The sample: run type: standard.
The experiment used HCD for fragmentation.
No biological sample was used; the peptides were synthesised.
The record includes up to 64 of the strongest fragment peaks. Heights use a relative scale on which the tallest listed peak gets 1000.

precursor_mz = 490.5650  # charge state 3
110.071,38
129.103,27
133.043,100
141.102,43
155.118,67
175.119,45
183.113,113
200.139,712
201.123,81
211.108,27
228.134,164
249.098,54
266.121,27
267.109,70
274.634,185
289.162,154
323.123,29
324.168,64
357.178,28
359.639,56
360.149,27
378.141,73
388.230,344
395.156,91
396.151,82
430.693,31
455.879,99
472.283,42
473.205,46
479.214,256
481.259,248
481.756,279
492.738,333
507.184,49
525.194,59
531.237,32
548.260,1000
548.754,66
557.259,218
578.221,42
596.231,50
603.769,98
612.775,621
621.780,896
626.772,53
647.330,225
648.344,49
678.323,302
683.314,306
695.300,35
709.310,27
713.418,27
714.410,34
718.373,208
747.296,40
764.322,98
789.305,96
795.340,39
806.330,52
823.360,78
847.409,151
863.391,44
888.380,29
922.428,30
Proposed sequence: NLEEHEAVC(+57.02)VNR, probability 0.99
Mods: carbamidomethylation on C9 | Formula: C59H96N20O22S | Monoisotopic mass: 1468.6729 Da | Precursor mass error: +0.2 ppm | Share of listed intensity explained: 70% | Bond coverage: 11 of 11 | Observed mass: 1468.673 Da | Order not shown by the fragments: none
Peak labels:
175.119: y1
289.162: y2
388.230: y3
548.260: y4
274.634: y4++
647.330: y5
324.168: y5++
718.373: y6
847.409: y7
492.738: y8++
557.259: y9++
621.780: y10++
678.323: y11++
228.134: b2
357.178: b3
823.360: b7
922.428: b8
531.237: y4-NH3
266.121: y4-NH3++
612.775: y10-H2O++
211.108: b2-NH3
806.330: b7-NH3
200.139: a2
249.098: int. EH-H2O
267.109: int. EH
378.141: int. EEH-H2O
396.151: int. EEH
525.194: int. EEHE
110.071: Imm-H
133.043: Imm-C(cam)